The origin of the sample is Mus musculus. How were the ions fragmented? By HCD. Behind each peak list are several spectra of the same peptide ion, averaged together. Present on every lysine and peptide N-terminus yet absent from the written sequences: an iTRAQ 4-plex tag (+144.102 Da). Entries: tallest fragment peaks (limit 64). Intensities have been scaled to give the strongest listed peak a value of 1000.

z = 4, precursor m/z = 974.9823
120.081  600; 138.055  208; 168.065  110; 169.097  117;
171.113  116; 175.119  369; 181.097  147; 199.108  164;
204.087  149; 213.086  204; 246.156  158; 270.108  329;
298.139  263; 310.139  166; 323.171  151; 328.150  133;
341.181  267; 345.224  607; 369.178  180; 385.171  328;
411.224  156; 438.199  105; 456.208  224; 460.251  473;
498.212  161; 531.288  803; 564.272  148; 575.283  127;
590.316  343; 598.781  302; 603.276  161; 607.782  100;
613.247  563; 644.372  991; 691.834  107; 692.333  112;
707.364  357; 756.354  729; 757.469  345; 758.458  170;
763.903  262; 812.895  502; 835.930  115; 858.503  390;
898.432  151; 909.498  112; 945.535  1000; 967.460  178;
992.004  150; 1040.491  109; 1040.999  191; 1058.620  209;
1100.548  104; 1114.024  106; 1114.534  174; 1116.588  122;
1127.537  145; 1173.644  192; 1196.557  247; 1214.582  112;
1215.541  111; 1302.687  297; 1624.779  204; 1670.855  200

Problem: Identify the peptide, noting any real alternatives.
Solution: GYRS(ph)PLSAASPAELPTEGAFPDGVEDISTLLADVAR (prob. 90%); else GYRSPLS(ph)AASPAELPTEGAFPDGVEDISTLLADVAR (prob. 5%)
The peaks do not settle the modification site.

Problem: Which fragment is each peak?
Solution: 120.08 is imm. F, 169.10 is int. PA, 171.11 is int. VA, 175.12 is y1, 181.10 is int. PT-H2O, 199.11 is int. PT, 213.09 is int. PD, 246.16 is y2, 270.11 is int. PDG, 298.14 is int. PAE, 310.14 is int. PTE-H2O, 328.15 is int. PTE, 345.22 is y3, 369.18 is int. PDGV, 385.17 is int. SPAE, 411.22 is int. PAEL, 456.21 is int. PTEGA, 460.25 is y4, 498.21 is int. PDGVE, 531.29 is y5, 564.27 is b9^2+, 590.32 is b4-H3PO4, 598.78 is b10-H2O^2+, 603.28 is int. PTEGAF, 607.78 is b10^2+, 613.25 is int. PDGVED, 644.37 is y6, 691.83 is b12^2+, 692.33 is b12^2+ M+1, 707.36 is b13-H3PO4^2+, 756.35 is b13^2+, 763.90 is b14-H3PO4^2+, 812.90 is b14^2+, 835.93 is y16^2+, 858.50 is y8, 898.43 is b6, 945.54 is y9, 967.46 is b7-H2O, 1040.49 is b19^2+, 1041.00 is b19^2+ M+1, 1058.62 is y10, 1114.02 is b20^2+, 1114.53 is b20^2+ M+1, 1116.59 is b10-H3PO4, 1127.54 is b9, 1173.64 is y11, 1196.56 is b10-H2O, 1302.69 is y12, 1624.78 is b14, 1670.86 is y16

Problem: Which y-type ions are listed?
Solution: y1, y2, y3, y4, y5, y6, y8, y9, y10, y11, y12 and y16.